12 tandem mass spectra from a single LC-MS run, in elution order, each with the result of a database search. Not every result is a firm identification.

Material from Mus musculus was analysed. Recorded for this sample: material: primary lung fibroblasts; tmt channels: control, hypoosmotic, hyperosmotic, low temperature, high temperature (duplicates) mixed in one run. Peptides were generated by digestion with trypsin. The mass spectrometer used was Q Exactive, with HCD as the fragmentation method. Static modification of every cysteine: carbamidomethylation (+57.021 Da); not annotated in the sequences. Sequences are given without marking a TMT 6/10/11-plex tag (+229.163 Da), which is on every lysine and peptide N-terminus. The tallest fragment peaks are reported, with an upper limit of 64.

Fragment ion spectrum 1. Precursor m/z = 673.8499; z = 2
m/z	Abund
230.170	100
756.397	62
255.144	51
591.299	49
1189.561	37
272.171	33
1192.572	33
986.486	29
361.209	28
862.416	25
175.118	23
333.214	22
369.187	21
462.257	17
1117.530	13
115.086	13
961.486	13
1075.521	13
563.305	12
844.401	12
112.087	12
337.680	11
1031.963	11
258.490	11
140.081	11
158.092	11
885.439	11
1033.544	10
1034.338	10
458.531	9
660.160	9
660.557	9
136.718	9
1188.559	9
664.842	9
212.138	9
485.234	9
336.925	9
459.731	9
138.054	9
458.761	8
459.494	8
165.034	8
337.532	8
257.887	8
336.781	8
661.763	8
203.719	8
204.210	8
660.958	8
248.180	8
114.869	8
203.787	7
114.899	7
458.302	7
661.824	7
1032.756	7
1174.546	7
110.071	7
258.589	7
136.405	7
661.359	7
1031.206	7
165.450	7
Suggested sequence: MTEPSSVNPR - very high, 99%
Fragment annotation: 112.087 is imm. R-NH3, 158.092 is y1-NH3, 175.118 is y1, 230.170 is whole tag, 255.144 is y2-NH3, 272.171 is y2, 333.214 is a1, 361.209 is b1, 369.187 is y3-NH3, 462.257 is b2, 485.234 is y9-NH3(2+), 563.305 is a3, 591.299 is b3, 664.842 is precursor-H2O(2+), 756.397 is y7, 844.401 is b6-H2O, 862.416 is b6, 885.439 is y8, 961.486 is b7, 986.486 is y9, 1075.521 is b8

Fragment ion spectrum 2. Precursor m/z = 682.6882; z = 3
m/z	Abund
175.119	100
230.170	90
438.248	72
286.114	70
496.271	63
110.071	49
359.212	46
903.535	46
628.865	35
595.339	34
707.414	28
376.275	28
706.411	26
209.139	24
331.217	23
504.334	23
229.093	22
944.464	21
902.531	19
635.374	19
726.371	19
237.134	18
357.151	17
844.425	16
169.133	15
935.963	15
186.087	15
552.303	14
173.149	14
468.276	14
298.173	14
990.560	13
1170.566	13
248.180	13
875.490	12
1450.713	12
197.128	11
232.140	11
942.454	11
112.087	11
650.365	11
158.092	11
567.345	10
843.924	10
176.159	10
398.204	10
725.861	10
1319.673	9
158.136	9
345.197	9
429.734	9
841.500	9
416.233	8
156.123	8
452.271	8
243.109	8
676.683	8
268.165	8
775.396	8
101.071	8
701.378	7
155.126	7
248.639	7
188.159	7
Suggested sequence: EHVMSEIDNNKDR with an M+1 precursor - very high, 99%
Fragment annotation: 110.071 is imm. H, 112.087 is imm. R-NH3, 158.092 is y1-NH3, 175.119 is y1, 209.139 is internal HV-CO, 229.093 is internal NN, 230.170 is whole tag, 237.134 is internal HV, 248.639 is b2(2+), 298.173 is b3(2+), 331.217 is a1, 359.212 is b1, 398.204 is b5-H2O(2+), 429.734 is y5-NH3(2+), 438.248 is y5(2+), 468.276 is a2, 496.271 is b2, 552.303 is y7(2+), 567.345 is a3, 595.339 is b3, 676.683 is precursor-NH3(3+), 701.378 is internal DNNK, 725.861 is y10(2+), 775.396 is y11(2+), 843.924 is y12(2+), 844.425 is y12(2+) isotope, 875.490 is y5, 935.963 is b12(2+), 942.454 is b6, 1170.566 is b8, 1319.673 is y9, 1450.713 is y10

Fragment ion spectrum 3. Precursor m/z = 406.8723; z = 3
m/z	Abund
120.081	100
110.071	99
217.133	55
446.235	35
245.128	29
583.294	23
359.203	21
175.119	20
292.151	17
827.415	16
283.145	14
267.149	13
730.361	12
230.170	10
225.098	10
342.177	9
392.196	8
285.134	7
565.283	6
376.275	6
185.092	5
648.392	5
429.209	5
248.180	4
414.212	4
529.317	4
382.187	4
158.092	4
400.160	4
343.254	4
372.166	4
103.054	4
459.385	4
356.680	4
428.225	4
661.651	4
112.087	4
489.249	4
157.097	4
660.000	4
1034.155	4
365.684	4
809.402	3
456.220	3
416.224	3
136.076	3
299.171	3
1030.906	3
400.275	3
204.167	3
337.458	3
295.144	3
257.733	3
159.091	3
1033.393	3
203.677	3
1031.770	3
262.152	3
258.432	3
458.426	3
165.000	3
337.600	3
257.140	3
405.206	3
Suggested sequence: VDGDNPESR with an M+1 precursor - very low, 30%; alternatively DNDREPSR with an M+1 precursor - very low, 10%
The fragments do not clearly separate these candidates.
Fragment annotation for the leading candidate: 112.087 is imm. R-NH3, 158.092 is y1-NH3, 175.119 is y1, 230.170 is whole tag, 245.128 is y2-NH3, 262.152 is y2, 730.361 is b5, 809.402 is b6-H2O, 827.415 is b6

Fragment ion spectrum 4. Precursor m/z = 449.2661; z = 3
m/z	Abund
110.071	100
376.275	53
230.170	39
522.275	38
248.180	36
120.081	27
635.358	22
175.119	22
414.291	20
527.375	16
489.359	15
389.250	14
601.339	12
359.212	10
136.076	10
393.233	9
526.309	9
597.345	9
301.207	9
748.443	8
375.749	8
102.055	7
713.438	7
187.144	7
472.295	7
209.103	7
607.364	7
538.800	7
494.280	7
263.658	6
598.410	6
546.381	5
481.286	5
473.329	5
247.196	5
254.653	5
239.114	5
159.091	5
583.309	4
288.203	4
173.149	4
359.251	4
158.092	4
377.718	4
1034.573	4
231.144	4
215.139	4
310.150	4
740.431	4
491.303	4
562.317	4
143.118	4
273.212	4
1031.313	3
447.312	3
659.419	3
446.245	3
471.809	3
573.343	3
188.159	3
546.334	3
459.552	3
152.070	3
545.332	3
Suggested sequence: YELLAHTIR with an M+1 precursor - very high, 99%
Fragment annotation: 102.055 is imm. E, 110.071 is imm. H, 136.076 is imm. Y, 158.092 is y1-NH3, 175.119 is y1, 187.144 is internal TI-CO, 209.103 is internal AH, 215.139 is internal TI, 230.170 is whole tag, 239.114 is internal HT, 254.653 is y4-H2O(2+), 263.658 is y4(2+), 288.203 is y2, 310.150 is internal AHT, 389.250 is y3, 393.233 is b1, 494.280 is a2, 522.275 is b2, 526.309 is y4, 597.345 is y5, 607.364 is a3, 635.358 is b3, 748.443 is b4

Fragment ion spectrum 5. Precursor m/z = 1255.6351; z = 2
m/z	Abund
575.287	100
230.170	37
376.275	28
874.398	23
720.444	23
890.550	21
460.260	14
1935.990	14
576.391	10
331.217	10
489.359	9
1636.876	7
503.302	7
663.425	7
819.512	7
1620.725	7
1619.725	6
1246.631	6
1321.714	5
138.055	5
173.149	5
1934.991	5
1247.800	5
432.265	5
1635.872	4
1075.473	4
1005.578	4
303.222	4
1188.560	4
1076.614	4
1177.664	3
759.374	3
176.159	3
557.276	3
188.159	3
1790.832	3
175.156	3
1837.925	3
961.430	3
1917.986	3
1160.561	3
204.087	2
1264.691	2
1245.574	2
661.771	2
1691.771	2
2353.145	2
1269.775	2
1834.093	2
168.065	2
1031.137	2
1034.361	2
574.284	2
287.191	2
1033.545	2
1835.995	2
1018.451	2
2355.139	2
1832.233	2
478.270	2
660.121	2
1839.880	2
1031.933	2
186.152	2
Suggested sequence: TEDPSDSGGLGSTADAVGSSLK with an M+1 precursor - very high, 99%
Fragment annotation: 230.170 is whole tag, 303.222 is a1, 331.217 is b1, 376.275 is y1, 432.265 is a2, 460.260 is b2, 489.359 is y2, 557.276 is b3-H2O, 575.287 is b3, 576.391 is y3, 663.425 is y4, 720.444 is y5, 759.374 is b5, 819.512 is y6, 874.398 is b6, 890.550 is y7, 961.430 is b7, 1005.578 is y8, 1018.451 is b8, 1075.473 is b9, 1076.614 is y9, 1160.561 is a10, 1177.664 is y10, 1188.560 is b10, 1245.574 is b11, 1246.631 is precursor-NH3(2+), 1264.691 is y11, 1321.714 is y12, 1619.725 is b15, 1620.725 is b15 isotope, 1635.872 is y16, 1636.876 is y16 isotope, 1837.925 is y18, 1934.991 is y19, 1935.990 is y19 isotope

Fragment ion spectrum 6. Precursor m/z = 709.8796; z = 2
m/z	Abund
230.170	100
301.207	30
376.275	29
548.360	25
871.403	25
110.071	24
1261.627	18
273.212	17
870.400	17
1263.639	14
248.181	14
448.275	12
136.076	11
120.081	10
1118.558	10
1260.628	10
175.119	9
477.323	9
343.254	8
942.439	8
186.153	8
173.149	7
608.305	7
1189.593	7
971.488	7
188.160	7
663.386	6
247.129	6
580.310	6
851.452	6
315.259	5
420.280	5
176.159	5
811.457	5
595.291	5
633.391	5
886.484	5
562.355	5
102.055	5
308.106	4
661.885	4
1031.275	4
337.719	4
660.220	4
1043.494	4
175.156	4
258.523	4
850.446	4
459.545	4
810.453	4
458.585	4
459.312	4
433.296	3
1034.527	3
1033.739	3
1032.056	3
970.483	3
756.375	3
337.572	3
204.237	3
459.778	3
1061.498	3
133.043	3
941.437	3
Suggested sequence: AFCFDATK with an M+1 precursor - very high, 99%
Fragment annotation: 120.081 is imm. F, 133.043 is imm. C(cam), 230.170 is whole tag, 273.212 is a1, 301.207 is b1, 376.275 is y1, 420.280 is a2, 448.275 is b2, 459.312 is y2-H2O, 477.323 is y2, 548.360 is y3, 580.310 is a3, 608.305 is b3, 663.386 is y4, 810.453 is y5, 811.457 is y5 isotope, 870.400 is b5, 871.403 is b5 isotope, 941.437 is b6, 942.439 is b6 isotope, 970.483 is y6, 971.488 is y6 isotope

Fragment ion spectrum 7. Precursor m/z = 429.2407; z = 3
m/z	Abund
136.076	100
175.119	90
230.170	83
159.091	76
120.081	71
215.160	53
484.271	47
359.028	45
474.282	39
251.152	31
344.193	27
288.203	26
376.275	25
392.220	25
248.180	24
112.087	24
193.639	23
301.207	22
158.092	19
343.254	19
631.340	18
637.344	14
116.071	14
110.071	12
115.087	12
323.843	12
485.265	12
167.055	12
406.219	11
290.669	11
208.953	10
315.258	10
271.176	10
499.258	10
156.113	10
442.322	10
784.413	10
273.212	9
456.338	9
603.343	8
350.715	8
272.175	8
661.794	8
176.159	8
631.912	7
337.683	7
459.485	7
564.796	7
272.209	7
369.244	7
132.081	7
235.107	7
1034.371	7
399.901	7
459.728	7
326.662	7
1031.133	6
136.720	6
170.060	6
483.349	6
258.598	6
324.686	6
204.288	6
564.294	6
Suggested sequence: RDFYWLR with an M+1 precursor - very high, 99%
Fragment annotation: 112.087 is imm. R-NH3, 120.081 is imm. F, 136.076 is imm. Y, 158.092 is y1-NH3, 159.091 is imm. W, 175.119 is y1, 193.639 is b1(2+), 230.170 is whole tag, 251.152 is b2(2+), 271.176 is y2-NH3, 288.203 is y2, 324.686 is b3(2+), 406.219 is b4(2+), 474.282 is y3, 484.271 is b2-NH3, 499.258 is b5(2+), 631.340 is b3-NH3, 637.344 is y4, 784.413 is y5

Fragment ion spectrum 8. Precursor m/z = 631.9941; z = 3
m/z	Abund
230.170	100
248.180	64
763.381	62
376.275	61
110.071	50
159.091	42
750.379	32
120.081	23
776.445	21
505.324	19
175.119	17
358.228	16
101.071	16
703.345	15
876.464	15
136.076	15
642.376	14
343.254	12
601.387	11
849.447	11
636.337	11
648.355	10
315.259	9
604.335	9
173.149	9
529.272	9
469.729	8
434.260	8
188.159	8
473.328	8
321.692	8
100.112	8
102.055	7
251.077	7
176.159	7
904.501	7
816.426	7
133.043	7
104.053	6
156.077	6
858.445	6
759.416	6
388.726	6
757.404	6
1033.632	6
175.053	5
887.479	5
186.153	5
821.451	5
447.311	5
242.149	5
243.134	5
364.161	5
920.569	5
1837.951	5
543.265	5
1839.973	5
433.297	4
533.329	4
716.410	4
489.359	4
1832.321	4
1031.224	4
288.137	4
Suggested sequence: QFMNVWTDHEK with an M+1 precursor - very high, 99%
Fragment annotation: 101.071 is imm. Q, 102.055 is imm. E, 104.053 is imm. M, 110.071 is imm. H, 120.081 is imm. F, 159.091 is imm. W, 230.170 is whole tag, 321.692 is y3(2+), 358.228 is b1, 376.275 is y1, 636.337 is b3, 642.376 is y3, 750.379 is b4, 757.404 is y4, 821.451 is a5, 849.447 is b5, 858.445 is y5

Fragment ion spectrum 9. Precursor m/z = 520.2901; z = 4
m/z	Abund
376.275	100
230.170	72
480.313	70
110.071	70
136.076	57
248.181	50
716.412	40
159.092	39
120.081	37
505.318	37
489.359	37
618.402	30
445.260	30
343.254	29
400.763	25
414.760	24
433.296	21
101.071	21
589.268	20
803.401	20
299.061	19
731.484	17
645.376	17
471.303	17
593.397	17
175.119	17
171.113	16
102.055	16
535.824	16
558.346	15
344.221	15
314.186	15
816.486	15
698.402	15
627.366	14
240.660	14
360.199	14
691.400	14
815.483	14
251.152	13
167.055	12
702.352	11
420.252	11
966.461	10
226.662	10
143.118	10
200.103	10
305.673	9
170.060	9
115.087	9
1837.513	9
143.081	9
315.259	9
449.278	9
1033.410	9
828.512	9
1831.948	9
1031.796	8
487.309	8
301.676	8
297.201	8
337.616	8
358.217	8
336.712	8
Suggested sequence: TNLSAVVAAQSN(deam)WEK with an M+1 precursor - low, 50%; alternatively TNLSAVVAAQ(deam)SNWEK with an M+1 precursor - very low, 25%; alternatively TNLSAVVAAQSNWEK with an M+2 precursor - very low, 10%
A deamidated peptide is hard to tell from a heavier isotope of the unmodified one.
Fragment annotation for the leading candidate: 101.071 is imm. Q, 102.055 is imm. E, 159.092 is imm. W, 230.170 is whole tag, 376.275 is y1, 445.260 is b2, 487.309 is y2-H2O, 505.318 is y2, 558.346 is b3, 627.366 is b4-H2O, 645.376 is b4, 691.400 is y3, 698.402 is b5-H2O, 716.412 is b5, 815.483 is b6, 816.486 is b6 isotope

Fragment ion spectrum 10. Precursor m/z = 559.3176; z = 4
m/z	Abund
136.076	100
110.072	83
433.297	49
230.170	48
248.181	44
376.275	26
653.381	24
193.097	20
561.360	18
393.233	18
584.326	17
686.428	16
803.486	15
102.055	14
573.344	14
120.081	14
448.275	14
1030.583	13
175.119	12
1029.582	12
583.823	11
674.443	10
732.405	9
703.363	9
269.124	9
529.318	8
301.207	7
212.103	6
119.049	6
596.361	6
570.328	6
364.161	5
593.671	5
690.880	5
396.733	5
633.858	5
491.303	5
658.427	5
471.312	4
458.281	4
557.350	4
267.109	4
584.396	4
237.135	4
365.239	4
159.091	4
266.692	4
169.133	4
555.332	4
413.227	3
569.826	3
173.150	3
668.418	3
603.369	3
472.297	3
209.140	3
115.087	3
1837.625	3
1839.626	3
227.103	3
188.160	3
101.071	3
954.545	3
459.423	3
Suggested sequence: AFLIEPEHVNTVGYGK with an M+2 precursor - very high, 98%
Fragment annotation: 102.055 is imm. E, 110.072 is imm. H, 120.081 is imm. F, 136.076 is imm. Y, 209.140 is internal HV-CO, 227.103 is internal EP, 230.170 is whole tag, 237.135 is internal HV, 267.109 is internal EH, 301.207 is b1, 364.161 is internal PEH, 376.275 is y1, 433.297 is y2, 448.275 is b2, 561.360 is b3, 583.823 is b8(2+), 584.326 is b8(2+) isotope, 596.361 is y3, 653.381 is y4, 674.443 is b4, 803.486 is b5, 1029.582 is b7, 1030.583 is b7 isotope

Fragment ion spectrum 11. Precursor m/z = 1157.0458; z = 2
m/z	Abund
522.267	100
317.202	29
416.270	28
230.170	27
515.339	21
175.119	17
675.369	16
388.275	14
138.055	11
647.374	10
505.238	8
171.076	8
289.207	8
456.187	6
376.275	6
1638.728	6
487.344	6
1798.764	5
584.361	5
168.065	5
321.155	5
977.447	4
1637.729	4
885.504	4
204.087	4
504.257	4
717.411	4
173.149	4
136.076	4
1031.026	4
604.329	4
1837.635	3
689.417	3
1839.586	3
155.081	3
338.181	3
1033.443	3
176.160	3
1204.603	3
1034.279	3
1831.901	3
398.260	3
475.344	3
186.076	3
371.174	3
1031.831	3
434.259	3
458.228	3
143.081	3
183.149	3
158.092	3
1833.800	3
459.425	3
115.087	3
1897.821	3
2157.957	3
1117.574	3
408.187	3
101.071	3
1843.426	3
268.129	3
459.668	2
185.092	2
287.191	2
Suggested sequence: SVVCPICASMPWGDPSYR with an M+2 precursor - very high, 99%
Fragment annotation: 136.076 is imm. Y, 158.092 is y1-NH3, 175.119 is y1, 185.092 is internal PS, 230.170 is whole tag, 289.207 is a1, 317.202 is b1, 321.155 is y2-NH3, 338.181 is y2, 371.174 is internal CPI, 388.275 is a2, 398.260 is b2-H2O, 408.187 is y3-NH3, 416.270 is b2, 456.187 is internal PWGD, 487.344 is a3, 504.257 is y4-H2O, 505.238 is y4-NH3, 515.339 is b3, 522.267 is y4, 647.374 is a4, 675.369 is b4, 885.504 is b6, 977.447 is y8

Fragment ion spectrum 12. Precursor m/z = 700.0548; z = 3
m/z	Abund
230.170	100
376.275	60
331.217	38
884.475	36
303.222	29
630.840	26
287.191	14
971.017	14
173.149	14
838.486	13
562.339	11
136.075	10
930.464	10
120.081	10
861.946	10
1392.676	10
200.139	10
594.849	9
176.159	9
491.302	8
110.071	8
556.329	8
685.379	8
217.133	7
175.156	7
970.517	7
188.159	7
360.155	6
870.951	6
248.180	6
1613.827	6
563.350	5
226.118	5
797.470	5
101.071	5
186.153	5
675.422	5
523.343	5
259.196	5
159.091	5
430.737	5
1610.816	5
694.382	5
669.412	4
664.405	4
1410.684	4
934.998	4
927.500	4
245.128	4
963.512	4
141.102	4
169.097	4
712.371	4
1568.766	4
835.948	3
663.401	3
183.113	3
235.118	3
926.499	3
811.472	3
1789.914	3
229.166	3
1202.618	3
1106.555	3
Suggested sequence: TPAGLQVLNDYLADK and a sodium ion in place of a proton (+21.982 Da), position not fixed by the fragments - high, 90%
Fragment annotation: 101.071 is imm. Q, 136.075 is imm. Y, 226.118 is internal PAG, 230.170 is whole tag, 303.222 is a1, 331.217 is b1, 376.275 is y1, 491.302 is y2, 556.329 is b4, 562.339 is y3, 669.412 is b5, 675.422 is y4, 694.382 is precursor-NH3(3+), 797.470 is b6, 835.948 is y13(2+), 838.486 is y5, 884.475 is y14(2+), 1202.618 is y8